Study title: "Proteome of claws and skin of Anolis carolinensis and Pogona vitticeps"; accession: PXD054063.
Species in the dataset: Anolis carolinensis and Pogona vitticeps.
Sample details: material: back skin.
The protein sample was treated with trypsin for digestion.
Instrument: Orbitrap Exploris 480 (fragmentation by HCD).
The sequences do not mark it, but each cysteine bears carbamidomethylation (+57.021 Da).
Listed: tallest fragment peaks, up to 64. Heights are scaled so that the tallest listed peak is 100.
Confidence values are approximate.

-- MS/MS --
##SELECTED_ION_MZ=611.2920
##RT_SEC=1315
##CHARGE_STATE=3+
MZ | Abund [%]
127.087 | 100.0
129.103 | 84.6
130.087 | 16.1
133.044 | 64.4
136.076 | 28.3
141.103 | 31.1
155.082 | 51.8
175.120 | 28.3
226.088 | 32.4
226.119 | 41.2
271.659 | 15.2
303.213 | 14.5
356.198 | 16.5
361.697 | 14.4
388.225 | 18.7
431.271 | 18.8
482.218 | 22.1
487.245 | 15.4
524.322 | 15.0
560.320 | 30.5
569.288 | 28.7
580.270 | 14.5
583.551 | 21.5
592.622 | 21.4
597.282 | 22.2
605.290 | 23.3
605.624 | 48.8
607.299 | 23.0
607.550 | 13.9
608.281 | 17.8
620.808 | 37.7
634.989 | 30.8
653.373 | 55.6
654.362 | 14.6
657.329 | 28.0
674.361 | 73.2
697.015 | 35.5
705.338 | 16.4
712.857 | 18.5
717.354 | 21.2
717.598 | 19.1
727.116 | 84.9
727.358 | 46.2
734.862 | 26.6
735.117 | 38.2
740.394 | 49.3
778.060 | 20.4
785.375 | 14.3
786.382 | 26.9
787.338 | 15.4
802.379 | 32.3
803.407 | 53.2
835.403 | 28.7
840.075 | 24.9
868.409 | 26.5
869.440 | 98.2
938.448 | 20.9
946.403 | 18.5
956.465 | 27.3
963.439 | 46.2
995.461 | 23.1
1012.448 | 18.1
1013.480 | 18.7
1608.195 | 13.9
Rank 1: (+26.02)-VRELESECENEQKR
Estimated confidence: moderate
Alternative assignments: none in contention
Annotated peaks:
  133.044 Imm-C(cam)
  175.120 y1
  271.659 y4-18^2
  303.213 y2
  361.697 b6-18^2
  431.271 y3
  482.218 y7^2
  524.322 b4
  560.320 y4
  605.290 p-18^3
  605.624 p-17^3
  653.373 b5
  657.329 y5-17
  674.361 y5
  740.394 b6
  786.382 y6-17
  803.407 y6
  869.440 b7
  946.403 y7-17
  963.439 y7
  1012.448 b8-17